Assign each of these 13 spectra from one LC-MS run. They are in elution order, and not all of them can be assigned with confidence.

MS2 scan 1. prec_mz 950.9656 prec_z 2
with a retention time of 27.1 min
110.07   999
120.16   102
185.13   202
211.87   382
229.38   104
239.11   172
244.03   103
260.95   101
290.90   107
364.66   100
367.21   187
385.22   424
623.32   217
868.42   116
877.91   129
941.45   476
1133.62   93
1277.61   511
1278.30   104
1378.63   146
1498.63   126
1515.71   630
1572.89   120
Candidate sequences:
- ALVTSEEFREDTHHTK via the M+1 peak (moderate, 80%)
- something unlisted (very weak, 20%)
Ion assignments: 110.07 [immonium H] | 1515.71 [b13] | 1277.61 [b11] | 941.45 [parent-H2O++] | 385.22 [y3] | 623.32 [y5] | 185.13 [b2] | 367.21 [y3-H2O] | 239.11 [int TH] | 868.42 [b15-H2O++]

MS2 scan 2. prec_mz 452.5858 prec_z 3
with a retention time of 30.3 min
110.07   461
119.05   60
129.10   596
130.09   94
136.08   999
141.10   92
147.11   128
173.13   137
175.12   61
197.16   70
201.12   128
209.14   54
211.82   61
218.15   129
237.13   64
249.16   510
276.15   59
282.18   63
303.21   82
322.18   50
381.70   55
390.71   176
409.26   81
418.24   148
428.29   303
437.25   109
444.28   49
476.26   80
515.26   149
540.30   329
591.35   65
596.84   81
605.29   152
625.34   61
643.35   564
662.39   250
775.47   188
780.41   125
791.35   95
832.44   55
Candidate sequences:
- YISLVHPQN(deam)RK (strong, 95%)
Ion assignments: 136.08 [immonium Y] | 129.10 [y1-H2O] | 643.35 [y5] | 249.16 [a2] | 110.07 [immonium H] | 540.30 [y9++] | 390.71 [y6++] | 418.24 [y3] | 173.13 [int IS-CO] | 147.11 [y1] | 201.12 [int IS] | 780.41 [y6] | 437.25 [int SLVH] | 130.09 [y1-NH3] | 303.21 [y2] | 596.84 [y10++] | 237.13 [int VH] | 209.14 [int VH-CO] | 322.18 [y5++]

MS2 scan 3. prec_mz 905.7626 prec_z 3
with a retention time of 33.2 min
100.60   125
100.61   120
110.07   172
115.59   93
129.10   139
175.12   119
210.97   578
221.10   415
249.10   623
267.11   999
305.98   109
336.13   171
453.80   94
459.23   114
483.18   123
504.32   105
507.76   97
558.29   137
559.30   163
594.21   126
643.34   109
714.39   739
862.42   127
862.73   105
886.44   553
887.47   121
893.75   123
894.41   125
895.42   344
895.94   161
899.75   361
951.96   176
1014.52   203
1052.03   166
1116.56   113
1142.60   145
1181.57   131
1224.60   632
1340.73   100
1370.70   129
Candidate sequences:
- EHSEESILTC(cam)SAEVQKGDAPNERK via the M+1 peak (strong, 90%)
Ion assignments: 267.11 [b2] | 714.39 [y6] | 1224.60 [y22++] | 249.10 [b2-H2O] | 886.44 [y8] | 899.75 [parent-NH3+++] | 895.42 [y16++] | 1014.52 [y9] | 951.96 [y17++] | 110.07 [immonium H] | 336.13 [b3-H2O] | 1052.03 [y19++] | 1142.60 [y10] | 129.10 [y1-H2O] | 1370.70 [y12] | 594.21 [b5-H2O] | 483.18 [b4] | 1116.56 [y20++] | 643.34 [y5] | 507.76 [y9++]

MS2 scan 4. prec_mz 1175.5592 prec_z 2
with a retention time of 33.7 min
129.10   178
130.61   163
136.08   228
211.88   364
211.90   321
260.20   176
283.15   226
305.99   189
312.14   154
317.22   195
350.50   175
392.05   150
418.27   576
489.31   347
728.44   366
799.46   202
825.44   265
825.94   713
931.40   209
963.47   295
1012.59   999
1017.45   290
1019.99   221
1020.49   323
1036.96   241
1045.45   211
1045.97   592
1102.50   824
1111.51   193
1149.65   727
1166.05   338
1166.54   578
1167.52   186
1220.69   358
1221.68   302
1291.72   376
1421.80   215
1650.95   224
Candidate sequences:
- YFNC(cam)DTQ(deam)EAAHGRAPAAATGIK (weak, 40%)
- YFNC(cam)DTQEAAHGRAPAAATGIK via the M+1 peak (very weak, 30%)
- YFN(deam)C(cam)DTQEAAHGRAPAAATGIK (very weak, 15%)
Ion assignments, taking the likeliest candidate: 1012.59 [y11] | 1102.50 [b21++] | 1149.65 [y12] | 825.94 [y17++] | 1045.97 [b20++] | 1166.54 [parent-H2O++] | 418.27 [y4] | 1291.72 [y14] | 728.44 [y8] | 1220.69 [y13] | 489.31 [y5] | 1020.49 [y20++] | 963.47 [y19++] | 1017.45 [b19++] | 1036.96 [b20-H2O++] | 136.08 [immonium Y] | 283.15 [a2] | 931.40 [b17++] | 799.46 [y9] | 317.22 [y3] | 129.10 [y1-H2O] | 260.20 [y2]

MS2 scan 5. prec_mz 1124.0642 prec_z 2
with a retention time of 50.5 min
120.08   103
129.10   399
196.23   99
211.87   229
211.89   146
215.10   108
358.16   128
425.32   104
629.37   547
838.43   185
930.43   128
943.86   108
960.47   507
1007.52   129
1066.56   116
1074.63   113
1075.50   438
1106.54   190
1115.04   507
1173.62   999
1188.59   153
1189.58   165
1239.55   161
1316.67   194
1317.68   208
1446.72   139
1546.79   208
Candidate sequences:
- DVLEDKTEKLDSEDLNGVAR via the M+1 peak (strong, 90%)
Ion assignments: 629.37 [y6] | 960.47 [y9] | 1115.04 [parent-NH3++] | 1075.50 [y10] | 1317.68 [y12 M+1] | 1546.79 [y14] | 1316.67 [y12] | 1189.58 [y11 M+1] | 1188.59 [y11] | 1007.52 [y18-H2O++] | 358.16 [int LED] | 930.43 [b8] | 215.10 [b2]

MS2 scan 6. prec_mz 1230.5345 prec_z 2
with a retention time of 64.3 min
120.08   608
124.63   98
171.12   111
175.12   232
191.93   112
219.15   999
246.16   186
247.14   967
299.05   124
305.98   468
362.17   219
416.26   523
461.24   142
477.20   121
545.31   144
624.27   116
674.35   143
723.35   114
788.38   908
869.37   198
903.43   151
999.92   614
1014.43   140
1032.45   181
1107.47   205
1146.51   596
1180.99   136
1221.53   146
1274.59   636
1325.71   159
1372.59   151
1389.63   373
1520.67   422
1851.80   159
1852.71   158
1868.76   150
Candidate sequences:
- VFVDFDSEMDKNEDNEEGIAR via the M+1 peak (very strong, 99%)
Ion assignments: 219.15 [a2] | 247.14 [b2] | 788.38 [y7] | 1274.59 [y11] | 999.92 [y17++] | 120.08 [immonium F] | 1146.51 [y10] | 416.26 [y4] | 1520.67 [y13] | 1389.63 [y12] | 175.12 [y1] | 362.17 [int FVD] | 1107.47 [b19++] | 246.16 [y2] | 1032.45 [y9] | 1851.80 [y16] | 1372.59 [y12-NH3] | 903.43 [y8] | 1221.53 [parent-NH3++] | 545.31 [y5] | 674.35 [y6] | 461.24 [b4] | 477.20 [int VDFD] | 723.35 [b6]

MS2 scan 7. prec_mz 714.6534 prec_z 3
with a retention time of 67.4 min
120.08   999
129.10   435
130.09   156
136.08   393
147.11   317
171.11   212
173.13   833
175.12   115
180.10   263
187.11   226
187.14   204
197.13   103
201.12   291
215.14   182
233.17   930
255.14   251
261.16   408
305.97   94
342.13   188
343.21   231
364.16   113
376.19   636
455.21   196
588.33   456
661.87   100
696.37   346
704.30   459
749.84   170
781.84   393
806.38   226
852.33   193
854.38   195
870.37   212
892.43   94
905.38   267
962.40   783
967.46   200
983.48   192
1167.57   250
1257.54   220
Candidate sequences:
- SENC(cam)DFVITIGGGSPQDC(cam)GK via the M+1 peak (strong, 90%)
Ion assignments: 120.08 [immonium F] | 962.40 [y10] | 704.30 [y6] | 129.10 [y1-H2O] | 147.11 [y1] | 905.38 [y9] | 187.11 [y2-NH3] | 852.33 [b7] | 130.09 [y1-NH3] | 364.16 [y3]

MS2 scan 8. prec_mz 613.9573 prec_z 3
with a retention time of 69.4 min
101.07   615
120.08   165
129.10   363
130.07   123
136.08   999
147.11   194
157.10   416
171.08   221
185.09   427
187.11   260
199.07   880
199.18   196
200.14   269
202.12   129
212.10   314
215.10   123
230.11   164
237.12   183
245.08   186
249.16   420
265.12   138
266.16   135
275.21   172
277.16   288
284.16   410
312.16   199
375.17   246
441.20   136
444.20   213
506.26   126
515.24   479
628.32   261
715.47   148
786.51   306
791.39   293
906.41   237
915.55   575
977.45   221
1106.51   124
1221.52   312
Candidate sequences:
- (cam)-ATYLIDEADYIAC(cam)HK (moderate, 70%)
- something unlisted (very weak, 30%)
Ion assignments: 136.08 [immonium Y] | 101.07 [a1] | 515.24 [y4] | 249.16 [int YL-CO] | 129.10 [y1-H2O] | 212.10 [b2-H2O] | 1221.52 [y10] | 791.39 [y6] | 277.16 [int YL] | 628.32 [y5] | 375.17 [b3-H2O] | 906.41 [y7] | 977.45 [y8] | 444.20 [y3] | 147.11 [y1] | 245.08 [int DE] | 237.12 [int TY-CO] | 230.11 [b2] | 265.12 [int TY] | 202.12 [a2] | 506.26 [b4]

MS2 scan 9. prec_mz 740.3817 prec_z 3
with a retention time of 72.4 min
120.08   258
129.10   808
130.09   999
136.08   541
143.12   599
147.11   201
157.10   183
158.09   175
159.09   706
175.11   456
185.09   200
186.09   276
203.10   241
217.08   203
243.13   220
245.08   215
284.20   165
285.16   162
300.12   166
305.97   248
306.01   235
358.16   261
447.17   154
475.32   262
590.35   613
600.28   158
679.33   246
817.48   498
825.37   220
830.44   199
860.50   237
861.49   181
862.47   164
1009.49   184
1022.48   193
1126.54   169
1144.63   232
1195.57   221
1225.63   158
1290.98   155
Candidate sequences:
- TTDEILEC(cam)INNVNIN(deam)SIKK (strong, 85%)
- something unlisted (very weak, 15%)
Ion assignments: 130.09 [y1-NH3] | 129.10 [y1-H2O] | 590.35 [y5] | 817.48 [y7] | 175.11 [a2] | 475.32 [y4] | 358.16 [int DEI] | 203.10 [b2] | 1144.63 [y10] | 147.11 [y1] | 185.09 [b2-H2O] | 830.44 [y14++] | 300.12 [b3-H2O] | 447.17 [b4]

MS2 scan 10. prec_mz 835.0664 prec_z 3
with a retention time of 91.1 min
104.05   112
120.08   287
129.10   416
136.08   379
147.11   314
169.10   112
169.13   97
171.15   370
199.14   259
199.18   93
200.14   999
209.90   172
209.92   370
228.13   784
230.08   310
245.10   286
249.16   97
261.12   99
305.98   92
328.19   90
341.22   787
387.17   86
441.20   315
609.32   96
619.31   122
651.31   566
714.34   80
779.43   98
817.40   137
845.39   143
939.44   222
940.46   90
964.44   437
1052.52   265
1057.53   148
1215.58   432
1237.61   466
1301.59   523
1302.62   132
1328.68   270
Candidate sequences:
- VVEMSPAMIGSVPM(ox)YDAVGYLEK via the M+1 peak (strong, 90%)
Ion assignments: 228.13 [int AVG] | 651.31 [y11++] | 1237.61 [y11-CH4SO] | 129.10 [y1-H2O] | 136.08 [immonium Y] | 171.15 [a2] | 147.11 [y1] | 199.14 [b2] | 1057.53 [y9] | 845.39 [b8] | 619.31 [y11-CH4SO++] | 104.05 [immonium M] | 779.43 [y7] | 609.32 [y5] | 328.19 [b3] | 940.46 [b9-H2O] | 387.17 [int MSPA] | 714.34 [b7]

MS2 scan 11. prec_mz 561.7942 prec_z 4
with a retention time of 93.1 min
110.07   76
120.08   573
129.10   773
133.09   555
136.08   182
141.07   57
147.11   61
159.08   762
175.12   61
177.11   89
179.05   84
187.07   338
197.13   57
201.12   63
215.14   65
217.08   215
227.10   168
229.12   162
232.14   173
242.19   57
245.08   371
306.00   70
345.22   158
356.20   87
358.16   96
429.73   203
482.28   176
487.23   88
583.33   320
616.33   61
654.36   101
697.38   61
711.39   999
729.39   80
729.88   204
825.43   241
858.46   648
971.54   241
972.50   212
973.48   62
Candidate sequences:
- DAIDEIKPEIM(ox)LFGATHIGR via the M+2 peak (very strong, 99%)
Ion assignments: 711.39 [y7] | 159.08 [a2] | 858.46 [y8] | 120.08 [immonium F] | 245.08 [int DE] | 187.07 [b2] | 583.33 [y5] | 971.54 [y9] | 217.08 [int DE-CO] | 429.73 [y8++] | 482.28 [y4] | 232.14 [y2] | 227.10 [int PE] | 229.12 [int ID] | 345.22 [y3] | 654.36 [y6] | 358.16 [int IDE] | 487.23 [int PEIM(ox)] | 356.20 [y7++] | 729.39 [y13++] | 110.07 [immonium H] | 201.12 [int ID-CO] | 697.38 [y13-CH4SO++] | 616.33 [y11++] | 175.12 [y1] | 242.19 [int IK]

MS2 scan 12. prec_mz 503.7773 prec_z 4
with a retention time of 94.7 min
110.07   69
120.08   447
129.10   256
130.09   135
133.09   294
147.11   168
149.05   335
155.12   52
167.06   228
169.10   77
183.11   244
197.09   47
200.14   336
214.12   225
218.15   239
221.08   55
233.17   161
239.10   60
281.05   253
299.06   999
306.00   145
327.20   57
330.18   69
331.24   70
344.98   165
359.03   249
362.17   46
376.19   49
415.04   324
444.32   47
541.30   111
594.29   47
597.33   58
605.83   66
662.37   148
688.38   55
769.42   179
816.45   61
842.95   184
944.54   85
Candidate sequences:
- VNLFDVIEHKQEDILAK via the M+1 peak (very strong, 99%)
Ion assignments: 120.08 [immonium F] | 200.14 [y2-H2O] | 129.10 [y1-H2O] | 218.15 [y2] | 214.12 [b2] | 842.95 [y14++] | 769.42 [y13++] | 147.11 [y1] | 662.37 [b11++] | 130.09 [y1-NH3] | 541.30 [y9++] | 944.54 [y8] | 331.24 [y3] | 110.07 [immonium H] | 605.83 [y10++] | 816.45 [y7] | 327.20 [b3] | 688.38 [y6] | 376.19 [int LFD] | 444.32 [y4] | 197.09 [b2-NH3] | 362.17 [int FDV]

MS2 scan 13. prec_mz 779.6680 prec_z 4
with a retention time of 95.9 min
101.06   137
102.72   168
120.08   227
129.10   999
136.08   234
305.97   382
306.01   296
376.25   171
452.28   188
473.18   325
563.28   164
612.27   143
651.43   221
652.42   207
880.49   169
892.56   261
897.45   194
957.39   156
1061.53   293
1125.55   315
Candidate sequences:
- VAKPVGVVAAITPC(cam)TNPIVTPMSNAM(ox)FALK via the M+2 peak (very weak, 30%)
- VAKPVGVVAAITPC(cam)TN(deam)PIVTPMSNAM(ox)FALK via the M+1 peak (very weak, 25%)
- something unlisted (weak, 45%)
Ion assignments, taking the likeliest candidate: 129.10 [y1-H2O] | 1125.55 [y10] | 892.56 [b10] | 120.08 [immonium F] | 651.43 [b7] | 897.45 [y8] | 563.28 [y10++]

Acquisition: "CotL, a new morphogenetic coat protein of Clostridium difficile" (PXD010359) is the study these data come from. The analysed material came from Clostridioides difficile 630. Experimental condition: strain: 630; material: spores; extract: total spore proteins, urea 8 M. Enzyme: trypsin. The spectra come from Q Exactive HF, and fragmentation was by HCD.